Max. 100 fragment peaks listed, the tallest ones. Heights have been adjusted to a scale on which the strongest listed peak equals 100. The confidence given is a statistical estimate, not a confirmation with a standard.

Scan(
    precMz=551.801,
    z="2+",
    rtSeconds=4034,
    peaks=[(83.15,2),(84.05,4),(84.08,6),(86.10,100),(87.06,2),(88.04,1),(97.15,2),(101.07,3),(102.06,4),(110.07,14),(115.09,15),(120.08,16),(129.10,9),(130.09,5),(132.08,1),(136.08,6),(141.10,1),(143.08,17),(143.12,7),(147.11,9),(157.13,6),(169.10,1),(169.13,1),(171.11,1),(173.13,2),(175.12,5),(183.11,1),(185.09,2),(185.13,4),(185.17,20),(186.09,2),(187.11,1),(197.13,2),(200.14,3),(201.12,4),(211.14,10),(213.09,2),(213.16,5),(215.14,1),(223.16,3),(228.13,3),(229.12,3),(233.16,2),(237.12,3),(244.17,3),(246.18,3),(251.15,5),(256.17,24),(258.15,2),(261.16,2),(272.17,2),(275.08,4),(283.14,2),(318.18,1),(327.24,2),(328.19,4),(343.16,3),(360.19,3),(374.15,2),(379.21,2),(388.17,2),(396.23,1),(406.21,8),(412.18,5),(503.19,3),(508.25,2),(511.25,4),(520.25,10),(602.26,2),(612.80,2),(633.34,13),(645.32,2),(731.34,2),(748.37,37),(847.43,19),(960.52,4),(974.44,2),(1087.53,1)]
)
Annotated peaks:
* 147.11 = y1
* 246.18 = y2
* 406.21 = y3
* 520.25 = y4
* 633.34 = y5
* 748.37 = y6
* 847.43 = y7
* 960.52 = y8
* 143.08 = b2
* 256.17 = b3
* 129.10 = y1-H2O
* 130.09 = y1-NH3
* 731.34 = y6-NH3
* 115.09 = a2
* 157.13 = internal-AL-CO
* 185.13 = internal-AL
* 185.17 = internal-LV-CO
* 200.14 = internal-IN-CO
* 201.12 = internal-DI-CO
* 213.16 = internal-LV
* 228.13 = internal-IN
* 229.12 = internal-DI
* 275.08 = internal-NC[Carbamidomethyl]
* 328.19 = internal-LVD
* 343.16 = internal-DIN
* 374.15 = internal-NC[Carbamidomethyl]V
* 388.17 = internal-INC[Carbamidomethyl]
* 503.19 = internal-DINC[Carbamidomethyl]
* 84.08 = Imm-K-NH3
* 86.10 = Imm-L/I
* 87.06 = Imm-N
* 88.04 = Imm-D
Candidate: AALVDINC[Carbamidomethyl]VK - 99%
PTMs: carbamidomethylation on C8
Share of listed intensity explained: 71%
Protein match: Long-chain-fatty-acid--CoA ligase 4 (Acsl4, Q9QUJ7)
Location: 214-223
Order not shown by the fragments: none
Probable second peptide in the scan: GIFLHLSNQHEFGR (3+, m/z 552.29): b2 171.11, y1 175.12, b3 318.18, y3 379.21, y4 508.25, y8 974.44, y9 1087.53

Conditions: organism=Mus musculus. The sample: genotype: wild type. Digestion was done with trypsin. The fragmentation method was HCD.